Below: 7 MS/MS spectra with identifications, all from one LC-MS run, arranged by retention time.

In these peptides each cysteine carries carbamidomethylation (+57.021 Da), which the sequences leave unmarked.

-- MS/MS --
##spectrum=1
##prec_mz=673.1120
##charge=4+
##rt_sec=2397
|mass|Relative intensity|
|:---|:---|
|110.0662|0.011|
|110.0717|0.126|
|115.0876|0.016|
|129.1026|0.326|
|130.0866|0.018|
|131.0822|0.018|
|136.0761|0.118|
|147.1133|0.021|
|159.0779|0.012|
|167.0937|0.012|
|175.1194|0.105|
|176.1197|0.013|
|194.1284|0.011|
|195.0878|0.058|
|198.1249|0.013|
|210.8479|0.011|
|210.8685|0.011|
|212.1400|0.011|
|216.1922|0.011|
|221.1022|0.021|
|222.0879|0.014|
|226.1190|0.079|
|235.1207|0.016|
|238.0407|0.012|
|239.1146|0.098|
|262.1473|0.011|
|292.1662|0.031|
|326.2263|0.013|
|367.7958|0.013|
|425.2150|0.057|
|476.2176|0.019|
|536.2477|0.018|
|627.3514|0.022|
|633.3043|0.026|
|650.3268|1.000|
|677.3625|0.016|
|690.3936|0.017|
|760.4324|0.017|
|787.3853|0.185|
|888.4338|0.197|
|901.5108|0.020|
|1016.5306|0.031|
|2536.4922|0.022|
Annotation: 175.1194 -> y1 +R | 425.2150 -> y3 +YS | 650.3268 -> y5 +PQ | 787.3853 -> y6 +H | 888.4338 -> y7 +T | 1016.5306 -> y8 +K | 159.0779 -> b2 +GT | 627.3514 -> b12^2+ | 536.2477 -> y4-17 | 633.3043 -> y5-17 | 131.0822 -> a2 | 198.1249 -> internal PQ-28 | 221.1022 -> internal TH-18 | 226.1190 -> internal PQ | 235.1207 -> internal HP | 239.1146 -> internal TH | 292.1662 -> internal YK | 476.2176 -> internal PQYS | 110.0717 -> immonium H | 136.0761 -> immonium Y
Peptide candidates:
  GTPRLRTTVGVDGSLYKTHPQYSR | 0.90

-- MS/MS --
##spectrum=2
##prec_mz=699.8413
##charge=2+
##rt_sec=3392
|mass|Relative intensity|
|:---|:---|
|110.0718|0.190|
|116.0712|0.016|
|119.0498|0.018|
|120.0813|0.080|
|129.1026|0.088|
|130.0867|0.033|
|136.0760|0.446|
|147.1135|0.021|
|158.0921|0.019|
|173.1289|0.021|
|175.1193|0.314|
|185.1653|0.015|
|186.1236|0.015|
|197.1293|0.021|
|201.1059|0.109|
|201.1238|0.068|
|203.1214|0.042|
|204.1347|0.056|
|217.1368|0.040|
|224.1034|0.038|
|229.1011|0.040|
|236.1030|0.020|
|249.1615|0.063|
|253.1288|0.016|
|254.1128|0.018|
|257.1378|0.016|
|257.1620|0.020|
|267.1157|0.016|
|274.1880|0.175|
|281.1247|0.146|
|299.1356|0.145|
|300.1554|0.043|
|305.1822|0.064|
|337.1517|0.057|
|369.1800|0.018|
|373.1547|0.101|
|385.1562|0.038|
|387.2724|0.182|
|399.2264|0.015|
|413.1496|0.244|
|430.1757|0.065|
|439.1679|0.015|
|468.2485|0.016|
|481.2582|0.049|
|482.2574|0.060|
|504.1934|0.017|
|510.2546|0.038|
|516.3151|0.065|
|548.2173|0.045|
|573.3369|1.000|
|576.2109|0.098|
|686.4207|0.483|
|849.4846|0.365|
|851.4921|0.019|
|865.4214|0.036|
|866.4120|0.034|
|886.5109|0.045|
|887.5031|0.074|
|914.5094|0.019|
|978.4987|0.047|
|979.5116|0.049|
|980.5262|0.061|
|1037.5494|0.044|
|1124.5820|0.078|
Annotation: 175.1193 -> y1 +R | 274.1880 -> y2 +V | 387.2724 -> y3 +I | 516.3151 -> y4 +E | 573.3369 -> y5 +G | 686.4207 -> y6 +L | 849.4846 -> y7 +Y | 980.5262 -> y8 +M | 1037.5494 -> y9 +G | 1124.5820 -> y10 +S | 158.0921 -> y1-17 | 257.1620 -> y2-17 | 482.2574 -> y8-17^2+ | 300.1554 -> internal LGE | 399.2264 -> internal GEIV | 439.1679 -> internal SGMY | 136.0760 -> immonium Y
Peptide candidates:
  (ac)-MTSGMYLGEIVR | 0.99

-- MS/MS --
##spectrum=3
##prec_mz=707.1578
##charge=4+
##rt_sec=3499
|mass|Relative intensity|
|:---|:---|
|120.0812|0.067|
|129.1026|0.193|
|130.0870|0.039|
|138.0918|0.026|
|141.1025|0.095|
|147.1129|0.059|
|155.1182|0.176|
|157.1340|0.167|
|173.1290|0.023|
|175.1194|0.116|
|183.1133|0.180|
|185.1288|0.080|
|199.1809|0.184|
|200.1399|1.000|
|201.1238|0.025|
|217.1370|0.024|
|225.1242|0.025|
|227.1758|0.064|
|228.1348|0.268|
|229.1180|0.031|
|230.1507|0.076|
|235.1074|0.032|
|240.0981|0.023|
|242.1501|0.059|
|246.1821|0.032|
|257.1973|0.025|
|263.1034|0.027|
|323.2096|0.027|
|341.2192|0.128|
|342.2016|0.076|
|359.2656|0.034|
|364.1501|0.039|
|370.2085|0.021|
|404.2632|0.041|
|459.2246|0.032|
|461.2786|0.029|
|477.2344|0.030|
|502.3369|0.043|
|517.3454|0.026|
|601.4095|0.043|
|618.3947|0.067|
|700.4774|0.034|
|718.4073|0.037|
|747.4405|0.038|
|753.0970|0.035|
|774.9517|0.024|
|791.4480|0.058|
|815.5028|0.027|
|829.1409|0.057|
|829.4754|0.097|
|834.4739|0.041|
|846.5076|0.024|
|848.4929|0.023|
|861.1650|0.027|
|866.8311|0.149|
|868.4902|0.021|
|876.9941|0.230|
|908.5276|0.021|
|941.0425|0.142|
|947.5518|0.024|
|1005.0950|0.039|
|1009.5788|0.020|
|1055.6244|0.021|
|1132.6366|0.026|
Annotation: 175.1194 -> y1 +R | 404.2632 -> y3 +KT | 517.3454 -> y4 +L | 618.3947 -> y5 +T | 747.4405 -> y6 +E | 834.4739 -> y7 +S | 947.5518 -> y8 +I | 1132.6366 -> y10 +GQ | 718.4073 -> y12^2+ +FR | 774.9517 -> y13^2+ +L | 848.4929 -> y14^2+ +F | 876.9941 -> y15^2+ +G | 941.0425 -> y16^2+ +K | 1005.0950 -> y17^2+ +K | 1055.6244 -> y18^2+ +T | 753.0970 -> y19^3+ +F | 791.4480 -> y20^3+ +D | 829.1409 -> y21^3+ +I | 866.8311 -> y22^3+ +L | 228.1348 -> b2 +NI | 341.2192 -> b3 +L | 868.4902 -> y15-17^2+ | 323.2096 -> b3-18 | 200.1399 -> a2 | 173.1290 -> internal IS-28 | 183.1133 -> internal IS-18 | 199.1809 -> internal IL-28 | 201.1238 -> internal IS | 227.1758 -> internal IL | 229.1180 -> internal ID | 230.1507 -> internal TK | 235.1074 -> internal DF-28 | 242.1501 -> internal QI | 257.1973 -> internal KK | 263.1034 -> internal DF | 342.2016 -> internal LID | 364.1501 -> internal DFT | 477.2344 -> internal IDFT | 120.0812 -> immonium F | 829.4754 -> y21^3+ isotope
Peptide candidates:
  NILIDFTKKGFLFRGQISETLKTR | 0.99

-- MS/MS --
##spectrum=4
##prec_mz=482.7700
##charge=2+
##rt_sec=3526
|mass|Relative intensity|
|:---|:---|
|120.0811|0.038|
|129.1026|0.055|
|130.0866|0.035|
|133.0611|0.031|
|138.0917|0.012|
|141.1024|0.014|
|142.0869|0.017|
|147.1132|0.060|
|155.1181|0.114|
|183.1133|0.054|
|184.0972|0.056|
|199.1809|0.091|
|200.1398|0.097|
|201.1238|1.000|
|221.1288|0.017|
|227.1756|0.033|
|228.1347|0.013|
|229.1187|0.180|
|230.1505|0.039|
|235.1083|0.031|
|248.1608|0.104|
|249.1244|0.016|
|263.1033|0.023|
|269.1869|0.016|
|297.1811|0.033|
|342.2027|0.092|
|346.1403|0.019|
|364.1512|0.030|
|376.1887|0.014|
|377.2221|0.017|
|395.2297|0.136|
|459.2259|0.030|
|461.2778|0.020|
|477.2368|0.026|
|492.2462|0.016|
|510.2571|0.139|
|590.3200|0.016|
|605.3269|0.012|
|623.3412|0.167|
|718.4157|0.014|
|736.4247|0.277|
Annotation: 147.1132 -> y1 +K | 248.1608 -> y2 +T | 395.2297 -> y3 +F | 510.2571 -> y4 +D | 623.3412 -> y5 +I | 736.4247 -> y6 +L | 229.1187 -> b2 +N(deam)I | 342.2027 -> b3 +L | 129.1026 -> y1-18 | 130.0866 -> y1-17 | 230.1505 -> y2-18 | 377.2221 -> y3-18 | 492.2462 -> y4-18 | 605.3269 -> y5-18 | 718.4157 -> y6-18 | 201.1238 -> a2 | 199.1809 -> internal IL-28 | 221.1288 -> internal FT-28 | 227.1756 -> internal IL | 235.1083 -> internal DF-28 | 249.1244 -> internal FT | 263.1033 -> internal DF | 346.1403 -> internal DFT-18 | 364.1512 -> internal DFT | 376.1887 -> internal IDF | 477.2368 -> internal IDFT | 120.0811 -> immonium F
Peptide candidates:
  N(deam)ILIDFTK | 0.99

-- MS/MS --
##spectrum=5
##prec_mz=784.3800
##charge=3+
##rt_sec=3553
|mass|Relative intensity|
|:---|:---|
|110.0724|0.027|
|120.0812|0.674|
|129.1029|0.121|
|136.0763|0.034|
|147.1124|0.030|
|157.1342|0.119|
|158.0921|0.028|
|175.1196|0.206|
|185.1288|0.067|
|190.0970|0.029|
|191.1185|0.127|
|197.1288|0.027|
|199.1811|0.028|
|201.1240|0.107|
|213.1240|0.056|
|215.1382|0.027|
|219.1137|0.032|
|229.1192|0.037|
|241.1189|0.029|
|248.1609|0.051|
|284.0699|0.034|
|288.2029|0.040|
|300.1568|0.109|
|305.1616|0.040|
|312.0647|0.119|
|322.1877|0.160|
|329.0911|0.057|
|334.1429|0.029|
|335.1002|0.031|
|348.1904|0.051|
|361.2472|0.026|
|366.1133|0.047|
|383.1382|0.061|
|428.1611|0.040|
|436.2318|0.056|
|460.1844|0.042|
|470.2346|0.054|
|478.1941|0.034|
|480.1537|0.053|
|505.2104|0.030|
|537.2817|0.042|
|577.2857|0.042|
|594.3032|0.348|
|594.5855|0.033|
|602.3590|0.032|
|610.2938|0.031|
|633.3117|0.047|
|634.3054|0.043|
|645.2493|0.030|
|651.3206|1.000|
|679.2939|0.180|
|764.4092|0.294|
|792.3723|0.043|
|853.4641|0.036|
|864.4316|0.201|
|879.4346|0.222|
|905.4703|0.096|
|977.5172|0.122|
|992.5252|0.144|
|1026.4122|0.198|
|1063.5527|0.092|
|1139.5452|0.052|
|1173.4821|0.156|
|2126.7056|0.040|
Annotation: 175.1196 -> y1 +R | 322.1877 -> y2 +F | 436.2318 -> y3 +N | 537.2817 -> y4 +T | 594.3032 -> y5 +G | 651.3206 -> y6 +G | 764.4092 -> y7 +L | 879.4346 -> y8 +D | 992.5252 -> y9 +L | 1063.5527 -> y10 +A | 158.0921 -> y1-17 | 305.1616 -> y2-17 | 633.3117 -> y6-18 | 634.3054 -> y6-17 | 157.1342 -> internal LA-28 | 185.1288 -> internal LA | 201.1240 -> internal LD-28 | 229.1192 -> internal LD | 300.1568 -> internal ALD | 120.0812 -> immonium F
Peptide candidates:
  (ac)-ATPDGSERGDFLALDLGGTNFR | 0.90

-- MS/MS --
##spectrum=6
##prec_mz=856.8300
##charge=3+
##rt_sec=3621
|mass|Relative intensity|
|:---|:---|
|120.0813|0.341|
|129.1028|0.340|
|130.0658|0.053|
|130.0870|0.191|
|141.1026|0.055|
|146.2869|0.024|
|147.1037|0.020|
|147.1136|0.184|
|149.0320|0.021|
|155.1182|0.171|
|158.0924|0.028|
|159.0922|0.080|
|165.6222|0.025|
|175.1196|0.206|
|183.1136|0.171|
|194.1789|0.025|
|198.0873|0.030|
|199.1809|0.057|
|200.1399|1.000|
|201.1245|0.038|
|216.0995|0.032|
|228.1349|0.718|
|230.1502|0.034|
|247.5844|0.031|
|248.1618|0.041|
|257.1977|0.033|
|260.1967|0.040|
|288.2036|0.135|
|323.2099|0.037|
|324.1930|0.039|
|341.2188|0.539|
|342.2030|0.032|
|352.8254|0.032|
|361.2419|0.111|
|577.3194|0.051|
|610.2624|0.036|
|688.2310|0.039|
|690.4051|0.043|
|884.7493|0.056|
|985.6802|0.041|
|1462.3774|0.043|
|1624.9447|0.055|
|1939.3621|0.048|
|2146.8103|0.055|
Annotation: 147.1136 -> y1 +K | 260.1967 -> y2 +L | 361.2419 -> y3 +T | 577.3194 -> y5 +SE | 690.4051 -> y6 +I | 228.1349 -> b2 +NI | 341.2188 -> b3 +L | 129.1028 -> y1-18 | 130.0870 -> y1-17 | 323.2099 -> b3-18 | 324.1930 -> b3-17 | 200.1399 -> a2 | 183.1136 -> internal IS-18 | 201.1245 -> internal IS | 230.1502 -> internal TK | 257.1977 -> internal KK | 342.2030 -> internal LID | 120.0813 -> immonium F
Peptide candidates:
  NILIDFTKKGFLFRGQISETLK | 0.90

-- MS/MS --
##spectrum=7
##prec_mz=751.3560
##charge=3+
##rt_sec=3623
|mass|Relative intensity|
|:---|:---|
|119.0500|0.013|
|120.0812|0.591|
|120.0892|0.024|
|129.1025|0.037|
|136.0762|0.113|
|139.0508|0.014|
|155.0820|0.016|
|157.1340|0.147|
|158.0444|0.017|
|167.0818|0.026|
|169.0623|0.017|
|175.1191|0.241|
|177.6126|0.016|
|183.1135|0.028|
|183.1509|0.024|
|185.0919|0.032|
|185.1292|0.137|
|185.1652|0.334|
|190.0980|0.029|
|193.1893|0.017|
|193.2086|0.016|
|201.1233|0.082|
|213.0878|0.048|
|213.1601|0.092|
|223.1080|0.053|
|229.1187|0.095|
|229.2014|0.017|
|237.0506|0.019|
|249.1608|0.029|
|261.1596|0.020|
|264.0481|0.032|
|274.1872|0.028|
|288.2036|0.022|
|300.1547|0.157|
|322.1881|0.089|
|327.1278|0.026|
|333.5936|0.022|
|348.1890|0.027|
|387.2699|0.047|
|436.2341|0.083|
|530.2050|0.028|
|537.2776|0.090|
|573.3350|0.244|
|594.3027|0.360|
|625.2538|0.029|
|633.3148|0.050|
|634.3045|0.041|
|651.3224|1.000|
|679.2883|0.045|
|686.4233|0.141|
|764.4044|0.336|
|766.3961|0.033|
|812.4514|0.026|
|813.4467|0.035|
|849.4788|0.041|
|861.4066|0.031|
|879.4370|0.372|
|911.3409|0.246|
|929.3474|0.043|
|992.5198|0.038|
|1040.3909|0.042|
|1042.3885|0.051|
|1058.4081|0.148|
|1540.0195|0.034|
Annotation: 175.1191 -> y1 +R | 322.1881 -> y2 +F | 436.2341 -> y3 +N | 537.2776 -> y4 +T | 594.3027 -> y5 +G | 651.3224 -> y6 +G | 764.4044 -> y7 +L | 879.4370 -> y8 +D | 992.5198 -> y9 +L | 929.3474 -> b9 | 633.3148 -> y6-18 | 634.3045 -> y6-17 | 861.4066 -> y8-18 | 223.1080 -> b2-18 | 625.2538 -> b6-18 | 911.3409 -> b9-18 | 1058.4081 -> b10-18 | 157.1340 -> internal LA-28 | 185.0919 -> internal PD-28 | 185.1292 -> internal LA | 201.1233 -> internal LD-28 | 213.0878 -> internal PD | 229.1187 -> internal LD | 261.1596 -> internal FL | 300.1547 -> internal ALD | 120.0812 -> immonium F
Peptide candidates:
  (ac)-TPDGTENGDFLALDLGGTNFR | 0.99

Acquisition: The biological source of the sample is Homo sapiens. The digest was prepared with trypsin. These are HCD spectra.